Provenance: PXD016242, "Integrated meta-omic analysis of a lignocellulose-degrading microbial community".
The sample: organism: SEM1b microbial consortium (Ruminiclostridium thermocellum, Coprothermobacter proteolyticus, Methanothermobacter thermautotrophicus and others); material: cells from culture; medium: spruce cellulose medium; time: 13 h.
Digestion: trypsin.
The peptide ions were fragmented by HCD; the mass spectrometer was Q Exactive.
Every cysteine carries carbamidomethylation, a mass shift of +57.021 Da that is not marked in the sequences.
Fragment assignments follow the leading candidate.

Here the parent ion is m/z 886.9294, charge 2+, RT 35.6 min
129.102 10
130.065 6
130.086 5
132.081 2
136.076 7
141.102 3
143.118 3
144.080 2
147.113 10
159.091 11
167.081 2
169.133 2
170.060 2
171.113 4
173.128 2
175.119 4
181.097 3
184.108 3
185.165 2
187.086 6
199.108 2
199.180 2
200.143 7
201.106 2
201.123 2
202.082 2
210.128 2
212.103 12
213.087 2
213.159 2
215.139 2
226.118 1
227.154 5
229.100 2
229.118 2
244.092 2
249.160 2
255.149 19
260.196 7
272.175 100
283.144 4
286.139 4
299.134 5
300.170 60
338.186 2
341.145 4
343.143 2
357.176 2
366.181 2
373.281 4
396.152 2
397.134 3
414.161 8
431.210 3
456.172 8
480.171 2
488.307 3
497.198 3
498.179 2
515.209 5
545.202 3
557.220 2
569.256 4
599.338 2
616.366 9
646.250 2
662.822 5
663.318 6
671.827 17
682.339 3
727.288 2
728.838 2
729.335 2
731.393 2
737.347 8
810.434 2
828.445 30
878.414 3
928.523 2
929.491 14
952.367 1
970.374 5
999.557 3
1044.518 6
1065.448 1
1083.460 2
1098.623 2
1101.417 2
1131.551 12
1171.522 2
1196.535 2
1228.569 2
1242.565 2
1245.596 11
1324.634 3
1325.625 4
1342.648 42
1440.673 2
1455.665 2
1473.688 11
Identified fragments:
y1: 147.113
y2: 260.196
y3: 373.281
y4: 488.307
y5: 616.366
y6: 731.393
y7: 828.445
y8: 929.491
y9: 1044.518
y10: 1131.551
y11: 1245.596
y12: 1342.648
y12++: 671.827
y13: 1473.688
y13++: 737.347
b2: 300.170
b3: 431.210
b6: 729.335
y1-H2O: 129.102
y1-NH3: 130.086
y5-NH3: 599.338
y7-H2O: 810.434
y11-NH3: 1228.569
y12-H2O: 1324.634
y12-NH3: 1325.625
y12-H2O++: 662.822
y12-NH3++: 663.318
y13-H2O: 1455.665
y13-NH3++: 728.838
a2: 272.175
precursor-NH3++: 878.414
TP-CO internal: 171.113
TP-H2O internal: 181.097
PN-CO internal: 184.108
TP internal: 199.108
MP-CO internal: 201.106
DL-CO internal: 201.123
NS internal: 202.082
PN internal: 212.103
PD internal: 213.087
MP internal: 229.100
DL internal: 229.118
DQ internal: 244.092
PNS internal: 299.134
PDQ internal: 341.145
MPN internal: 343.143
QDL internal: 357.176
PNSD internal: 414.161
PDQD internal: 456.172
PNSDT internal: 515.209
PDQDL internal: 569.256
PDQDLL internal: 682.339
W immonium: 159.091
Likeliest peptide: WIMPNSDTPDQDLLK
Posterior probability: 99%
Mods: none; Monoisotopic mass: 1771.8451 Da; Mass error: -0.5 ppm; Cleavages seen: 13 of 14; Protein: Extracellular solute-binding protein family 1 (Cthe_1020, A3DE73); Position in protein: 55-69; Protein's organism: Acetivibrio thermocellus; Peptide ends: one end was not made by the enzyme